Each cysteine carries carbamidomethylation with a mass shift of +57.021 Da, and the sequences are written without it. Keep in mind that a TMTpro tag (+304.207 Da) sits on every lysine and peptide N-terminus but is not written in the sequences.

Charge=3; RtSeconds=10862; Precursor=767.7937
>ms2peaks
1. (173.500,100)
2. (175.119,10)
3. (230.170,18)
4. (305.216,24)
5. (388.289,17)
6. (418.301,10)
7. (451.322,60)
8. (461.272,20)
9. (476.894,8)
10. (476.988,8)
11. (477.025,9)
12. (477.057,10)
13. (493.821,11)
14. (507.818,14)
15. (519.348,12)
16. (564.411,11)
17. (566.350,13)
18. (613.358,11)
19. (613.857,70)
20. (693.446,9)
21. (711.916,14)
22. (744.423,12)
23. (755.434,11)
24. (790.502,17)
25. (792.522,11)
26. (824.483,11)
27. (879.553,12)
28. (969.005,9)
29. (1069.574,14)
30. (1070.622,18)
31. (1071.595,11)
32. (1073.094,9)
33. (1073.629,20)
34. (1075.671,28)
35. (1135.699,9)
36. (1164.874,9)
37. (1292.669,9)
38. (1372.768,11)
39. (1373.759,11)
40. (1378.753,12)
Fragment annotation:
y_1 +K 451.322
y_2 +D 566.350
y_4 +II 792.522
y_5 +S 879.553
y_7 +PV 1075.671
b_3²⁺ +KNY 507.818
b_5²⁺ +PD 613.857
b_7²⁺ +PV 711.916
b_8²⁺ +S 755.434
intact tag 305.216
Matches:
* KNYPDPVSIIDK (prob. 99%)
Modifications: only the fixed ones
Chemical formula: C87[13C]21H176N18[15N]6O29
Bonds covered: 6 of 11
Neutral mass: 2300.359 Da
Stretches of unproven order: K1-Y3, P4-D5, P6-V7

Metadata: Sample origin: Mus musculus. Enzymatic digestion was performed using trypsin. The measurements used Orbitrap Fusion as the mass spectrometer and HCD for fragmentation.